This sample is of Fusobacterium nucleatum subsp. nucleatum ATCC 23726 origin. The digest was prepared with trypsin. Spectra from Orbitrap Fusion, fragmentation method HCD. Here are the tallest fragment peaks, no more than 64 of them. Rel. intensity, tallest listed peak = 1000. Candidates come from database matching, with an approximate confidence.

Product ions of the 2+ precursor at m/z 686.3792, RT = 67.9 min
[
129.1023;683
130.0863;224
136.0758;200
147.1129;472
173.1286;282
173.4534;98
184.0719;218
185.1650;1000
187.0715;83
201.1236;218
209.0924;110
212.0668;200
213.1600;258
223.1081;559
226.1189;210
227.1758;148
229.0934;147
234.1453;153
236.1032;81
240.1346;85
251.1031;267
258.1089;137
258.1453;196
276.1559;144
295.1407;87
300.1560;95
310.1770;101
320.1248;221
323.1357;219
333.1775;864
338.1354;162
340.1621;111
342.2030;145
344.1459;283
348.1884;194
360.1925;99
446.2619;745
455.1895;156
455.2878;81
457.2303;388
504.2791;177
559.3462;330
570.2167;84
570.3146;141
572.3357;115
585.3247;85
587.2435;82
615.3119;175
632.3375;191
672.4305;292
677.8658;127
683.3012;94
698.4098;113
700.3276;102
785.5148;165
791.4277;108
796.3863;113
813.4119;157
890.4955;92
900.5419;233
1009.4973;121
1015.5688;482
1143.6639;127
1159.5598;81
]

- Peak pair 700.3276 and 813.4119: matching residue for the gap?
  The gap comes to 113.0843. The residue that fits is leucine or isoleucine (L/I), residue mass 113.0841.

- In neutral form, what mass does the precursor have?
  1370.744 Da, where the mass equals 2 times (m/z − 1.00728).

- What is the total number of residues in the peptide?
  The peptide is 12 residues long.

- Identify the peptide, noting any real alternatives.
  NNKDDILIIGEK
Probability correct: 99%

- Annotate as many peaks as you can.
  129.1023 y1-H2O, 130.0863 y1-NH3, 147.1129 y1, 187.0715 int(GE), 212.0668 b2-NH3, 227.1758 int(IL), 229.0934 b2, 258.1453 y2-H2O, 276.1559 y2, 300.1560 int(IGE), 333.1775 y3, 340.1621 b3-NH3, 342.2030 int(DIL), 344.1459 int(DDI), 446.2619 y4, 455.1895 b4-NH3, 455.2878 int(DILI), 457.2303 int(DDIL), 559.3462 y5, 570.2167 b5-NH3, 572.3357 y10^2+, 587.2435 b5, 672.4305 y6, 677.8658 precursor-NH3^2+, 683.3012 b6-NH3, 700.3276 b6, 785.5148 y7, 796.3863 b7-NH3, 813.4119 b7, 900.5419 y8, 1015.5688 y9, 1143.6639 y10

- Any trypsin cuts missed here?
  Missed after K3; count 1.

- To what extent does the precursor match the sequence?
  Since the calculated m/z is 686.3775, the error works out to +2.4 ppm.